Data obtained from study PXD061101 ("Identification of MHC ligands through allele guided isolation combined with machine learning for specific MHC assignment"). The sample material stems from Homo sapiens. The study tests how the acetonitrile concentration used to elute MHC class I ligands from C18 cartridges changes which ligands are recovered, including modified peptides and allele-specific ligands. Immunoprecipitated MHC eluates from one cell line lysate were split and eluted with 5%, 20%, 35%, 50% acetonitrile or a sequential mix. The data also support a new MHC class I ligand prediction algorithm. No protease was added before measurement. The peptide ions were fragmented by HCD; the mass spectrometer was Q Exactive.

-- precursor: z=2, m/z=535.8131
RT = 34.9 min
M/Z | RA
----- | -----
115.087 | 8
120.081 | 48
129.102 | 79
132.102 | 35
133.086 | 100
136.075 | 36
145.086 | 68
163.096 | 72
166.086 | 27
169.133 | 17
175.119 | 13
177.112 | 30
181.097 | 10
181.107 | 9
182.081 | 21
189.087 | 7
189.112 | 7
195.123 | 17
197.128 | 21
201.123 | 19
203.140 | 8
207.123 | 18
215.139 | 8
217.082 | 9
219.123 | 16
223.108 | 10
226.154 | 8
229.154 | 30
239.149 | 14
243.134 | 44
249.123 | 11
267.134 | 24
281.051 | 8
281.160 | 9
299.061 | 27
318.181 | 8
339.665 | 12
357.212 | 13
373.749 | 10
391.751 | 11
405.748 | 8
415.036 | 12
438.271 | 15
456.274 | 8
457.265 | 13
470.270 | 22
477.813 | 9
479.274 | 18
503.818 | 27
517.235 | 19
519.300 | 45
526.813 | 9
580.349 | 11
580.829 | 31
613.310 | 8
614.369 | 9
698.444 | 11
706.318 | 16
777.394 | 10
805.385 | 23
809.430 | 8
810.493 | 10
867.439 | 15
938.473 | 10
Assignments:
- 132.10: y1
- 457.27: y4
- 698.44: y6
- 614.37: b5
- 810.49: b7
- 405.75: b7^2
- 470.27: b8^2
- 243.13: y2-18
- 181.10: b2-64
- 503.82: precursor-64^2
- 526.81: precursor-18^2
Top candidate: M(ox)PKLKPVEL (strong, 90%)
PTMs: oxidation on M1; Chemical formula: C49H87N11O13S; Precursor error: -8.3 ppm; Intensity explained: 15%; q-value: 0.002; Protein's organism: Homo sapiens; Observed mass: 1069.612 Da; Stretches of unproven order: M1-K3, L4-K5, P6-V7